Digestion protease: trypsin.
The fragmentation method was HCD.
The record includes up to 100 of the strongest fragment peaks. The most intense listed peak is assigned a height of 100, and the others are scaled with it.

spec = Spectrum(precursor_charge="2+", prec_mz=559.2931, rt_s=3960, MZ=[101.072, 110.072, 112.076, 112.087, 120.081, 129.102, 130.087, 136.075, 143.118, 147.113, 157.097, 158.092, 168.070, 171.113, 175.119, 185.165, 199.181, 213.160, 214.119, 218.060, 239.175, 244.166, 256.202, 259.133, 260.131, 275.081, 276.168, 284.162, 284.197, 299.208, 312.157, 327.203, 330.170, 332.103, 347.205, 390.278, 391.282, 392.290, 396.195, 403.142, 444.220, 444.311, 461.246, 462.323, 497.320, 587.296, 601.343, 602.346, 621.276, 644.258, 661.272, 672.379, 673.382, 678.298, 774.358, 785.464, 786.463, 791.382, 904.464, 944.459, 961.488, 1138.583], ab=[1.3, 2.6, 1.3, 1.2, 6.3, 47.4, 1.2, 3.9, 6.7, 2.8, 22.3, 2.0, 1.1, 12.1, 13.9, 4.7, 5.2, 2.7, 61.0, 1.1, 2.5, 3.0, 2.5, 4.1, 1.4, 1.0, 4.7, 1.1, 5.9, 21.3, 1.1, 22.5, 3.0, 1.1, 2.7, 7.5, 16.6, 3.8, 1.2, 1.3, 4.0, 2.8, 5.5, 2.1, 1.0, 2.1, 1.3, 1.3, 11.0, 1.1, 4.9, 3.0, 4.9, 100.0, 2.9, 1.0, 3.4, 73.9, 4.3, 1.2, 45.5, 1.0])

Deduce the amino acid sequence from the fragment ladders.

At charge 2+, a precursor m/z of 559.2931 gives a neutral mass of 1116.572 Da.

The y ions, taken from the C-terminus, build up from water plus a proton (19.018):
y1 175.119: +156.101 = R
y2 276.168: +101.049 = T
y3 347.205: +71.037 = A
y4 461.246: +114.041 = N
y5 621.276: +160.030 = C(+57.02)
y6 678.298: +57.022 = G
y7 791.382: +113.084 = L/I
y8 904.464: +113.082 = L/I
y9 961.488: +57.024 = G
Subtracting the last y ion from MH+: 156.09 = maybe R, or G + V; order not shown

For the b series, read from the N-terminus and start from a proton (1.007):
b ion 157.097: +156.090 = maybe R, or G + V; order not shown
b ion 214.119: +57.022 = G
b ion 327.203: +113.084 = L/I

From these steps alone: [gap 156.090]GLLGC[+57.0215]NATR. Read L as L or I.

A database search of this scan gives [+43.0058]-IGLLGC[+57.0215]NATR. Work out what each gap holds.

156.090 = [+43.0058]-I (calculated 156.090)
Whole peptide: calculated 1116.571 Da, measured 1116.572.

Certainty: 99%
Peak identities:
175.119	y1
276.168	y2
347.205	y3
461.246	y4
621.276	y5
678.298	y6
791.382	y7
396.195	y7²⁺
904.464	y8
961.488	y9
157.097	b1
214.119	b2
327.203	b3
158.092	y1-NH3
444.220	y4-NH3
661.272	y6-NH3
774.358	y7-NH3
944.459	y9-NH3
129.102	a1
299.208	a3
143.118	internal GL-CO
171.113	internal GL
218.060	internal GC[+57.0215]
275.081	internal C[+57.0215]N
284.197	internal GLL
332.103	internal GC[+57.0215]N
403.142	internal GC[+57.0215]NA
112.087	imm. R-NH3